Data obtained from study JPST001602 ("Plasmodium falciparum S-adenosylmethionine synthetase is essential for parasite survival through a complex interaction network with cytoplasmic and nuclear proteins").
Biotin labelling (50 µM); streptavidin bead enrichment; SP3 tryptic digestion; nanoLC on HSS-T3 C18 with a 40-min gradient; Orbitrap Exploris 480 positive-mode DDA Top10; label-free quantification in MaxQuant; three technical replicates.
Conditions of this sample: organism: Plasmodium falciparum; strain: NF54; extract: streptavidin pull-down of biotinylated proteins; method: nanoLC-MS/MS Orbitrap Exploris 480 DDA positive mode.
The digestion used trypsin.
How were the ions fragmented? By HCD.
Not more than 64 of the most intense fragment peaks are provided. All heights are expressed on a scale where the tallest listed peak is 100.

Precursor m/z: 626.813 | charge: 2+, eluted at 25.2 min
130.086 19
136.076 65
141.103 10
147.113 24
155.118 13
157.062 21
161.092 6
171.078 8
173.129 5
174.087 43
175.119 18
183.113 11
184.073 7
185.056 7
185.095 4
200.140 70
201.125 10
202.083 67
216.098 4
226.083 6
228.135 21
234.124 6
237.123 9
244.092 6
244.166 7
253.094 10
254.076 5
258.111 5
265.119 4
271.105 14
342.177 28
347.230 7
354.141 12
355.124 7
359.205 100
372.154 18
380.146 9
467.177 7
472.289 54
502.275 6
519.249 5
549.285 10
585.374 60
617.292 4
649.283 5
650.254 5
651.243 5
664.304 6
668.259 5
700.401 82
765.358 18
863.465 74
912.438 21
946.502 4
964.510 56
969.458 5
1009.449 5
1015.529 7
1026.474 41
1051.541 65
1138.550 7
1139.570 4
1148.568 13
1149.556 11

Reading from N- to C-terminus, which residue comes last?
Arginine, written R.

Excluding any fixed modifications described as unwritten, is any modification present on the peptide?
No.

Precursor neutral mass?
Multiplying (m/z − 1.00728) by 2 gives a neutral mass of 1251.611 Da.

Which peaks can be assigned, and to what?
y3 at 359.205, y6 at 700.401, y7 at 863.465, b2 at 202.083, y9 at 1051.541, imm Y at 136.076, y5 at 585.374, y8 at 964.510, y4 at 472.289, a2 at 174.087, y3-NH3 at 342.177, b4-H2O at 372.154, y1 at 175.119, b3-H2O at 271.105, internal-TYD at 380.146, internal-TY-CO at 237.123, b2-NH3 at 185.056, internal-STYD at 467.177, b2-H2O at 184.073, b6 at 668.259, internal-TY at 265.119, y8-H2O at 946.502, internal-PS at 185.095

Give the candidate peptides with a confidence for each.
{"NSSTYDIIPSR": 0.99}
Likely also present: NINFTDSDSLK, charge 2, m/z 627.31; its peaks: y1 at 147.113, b2 at 228.135, y3 at 347.230, y5 at 549.285, y8 at 912.438, y9 at 1026.474